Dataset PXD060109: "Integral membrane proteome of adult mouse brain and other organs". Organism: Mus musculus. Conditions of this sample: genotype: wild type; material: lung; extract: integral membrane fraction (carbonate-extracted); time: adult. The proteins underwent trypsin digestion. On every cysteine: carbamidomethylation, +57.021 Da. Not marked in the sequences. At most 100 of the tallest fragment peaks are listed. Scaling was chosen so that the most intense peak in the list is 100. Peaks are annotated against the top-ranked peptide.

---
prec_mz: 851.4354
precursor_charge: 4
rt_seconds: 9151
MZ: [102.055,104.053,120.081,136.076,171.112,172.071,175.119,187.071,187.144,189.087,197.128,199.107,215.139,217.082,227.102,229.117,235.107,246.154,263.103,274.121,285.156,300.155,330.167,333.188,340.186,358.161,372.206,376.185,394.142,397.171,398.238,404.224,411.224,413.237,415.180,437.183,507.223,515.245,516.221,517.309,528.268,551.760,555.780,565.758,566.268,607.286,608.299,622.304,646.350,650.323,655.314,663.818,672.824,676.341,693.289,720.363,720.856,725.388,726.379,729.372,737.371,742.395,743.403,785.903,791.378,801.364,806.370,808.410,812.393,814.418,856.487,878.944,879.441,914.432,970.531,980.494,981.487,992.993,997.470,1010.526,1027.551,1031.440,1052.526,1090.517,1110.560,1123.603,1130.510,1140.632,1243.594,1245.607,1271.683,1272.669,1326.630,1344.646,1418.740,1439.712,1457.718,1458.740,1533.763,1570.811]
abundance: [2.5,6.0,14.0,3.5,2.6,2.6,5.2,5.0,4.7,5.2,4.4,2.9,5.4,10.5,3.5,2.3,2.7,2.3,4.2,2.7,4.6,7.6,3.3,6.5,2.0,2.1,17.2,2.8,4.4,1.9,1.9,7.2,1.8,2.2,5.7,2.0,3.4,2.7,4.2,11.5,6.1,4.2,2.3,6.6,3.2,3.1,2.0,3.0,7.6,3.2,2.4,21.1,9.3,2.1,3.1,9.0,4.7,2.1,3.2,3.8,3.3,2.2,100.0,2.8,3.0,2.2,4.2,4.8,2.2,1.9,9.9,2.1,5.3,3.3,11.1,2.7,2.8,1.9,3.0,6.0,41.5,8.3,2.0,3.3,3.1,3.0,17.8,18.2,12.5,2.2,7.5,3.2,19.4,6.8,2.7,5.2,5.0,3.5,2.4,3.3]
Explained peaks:
175.119  y1
246.154  y2
333.188  y3
404.224  y4
517.309  y5
646.350  y6
743.403  y7
372.206  y7++
856.487  y8
970.531  y9
1027.551  y10
1140.632  y11
1271.683  y12
1418.740  y13
1533.763  y14
217.082  b2
330.167  b3
515.245  b5
1031.440  b9
516.221  b9++
1130.510  b10
565.758  b10++
1243.594  b11
622.304  b11++
1344.646  b12
672.824  b12++
1457.718  b13
729.372  b13++
1570.811  b14
785.903  b14++
814.418  b15++
878.944  b16++
992.993  b18++
725.388  y7-H2O
726.379  y7-NH3
1010.526  y10-NH3
1123.603  y11-NH3
879.441  y16-H2O++
507.223  b9-H2O++
1326.630  b12-H2O
663.818  b12-H2O++
1439.712  b13-H2O
720.363  b13-H2O++
720.856  b13-NH3++
189.087  a2
171.112  int(LG)
172.071  int(GN)
187.071  int(GE)
187.144  int(IT-CO)
197.128  int(IT-H2O)
199.107  int(PE-CO)
215.139  int(IT)
227.102  int(PE)
229.117  int(EV)
235.107  int(AY)
263.103  int(DF)
285.156  int(LGN)
300.155  int(LGE)
340.186  int(LPE)
358.161  int(EID)
376.185  int(IDF)
394.142  int(DFM)
398.238  int(LGNL)
411.224  int(PELA)
413.237  int(ILGE)
415.180  int(GEID)
102.055  immonium E
104.053  immonium M
120.081  immonium F
136.076  immonium Y
Candidates:
- SELNAYSHEVITILGEIDFMLGNLPELASAR (99%)
PTMs: none
Chemical formula: C151H240N38O49S
Calculated monoisotopic mass: 3401.7177 Da
Share of listed intensity explained: 86%
Backbone bonds with an ion: 25 of 30
Measured neutral mass: 3401.712 Da